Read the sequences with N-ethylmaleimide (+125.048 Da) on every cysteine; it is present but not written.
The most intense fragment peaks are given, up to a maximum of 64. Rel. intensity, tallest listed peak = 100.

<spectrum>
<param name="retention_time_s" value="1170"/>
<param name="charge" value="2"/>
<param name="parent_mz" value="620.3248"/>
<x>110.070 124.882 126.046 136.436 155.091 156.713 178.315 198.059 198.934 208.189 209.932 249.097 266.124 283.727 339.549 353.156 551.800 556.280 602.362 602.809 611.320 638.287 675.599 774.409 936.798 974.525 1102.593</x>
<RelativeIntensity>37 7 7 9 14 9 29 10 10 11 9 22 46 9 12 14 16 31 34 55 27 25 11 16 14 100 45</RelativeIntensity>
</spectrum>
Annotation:
y9 974.525
b2 266.124
y10 1102.593
H immonium 110.070
y5 602.362
parent-H2O 2+ 611.320
b6 638.287
b2-NH3 249.097
y10 2+ 551.800
y7 774.409
b3 353.156
Peptide: HQSLGDLRGEK, probability 99%
Mods: none
Formula: C51H86N18O18
Calculated monoisotopic mass: 1238.6367 Da
Error: -1.4 ppm
Backbone bonds with an ion: 5 of 10

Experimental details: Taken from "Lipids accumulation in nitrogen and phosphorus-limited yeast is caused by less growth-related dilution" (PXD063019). Organisms in this study: Yarrowia lipolytica and Rhodotorula toruloides. Recorded for this sample: strain: IFO0880; material: cells; method: label-free data-dependent acquisition, Orbitrap Fusion Lumos. Digestion was done with trypsin. The technique used to fragment the peptides was HCD.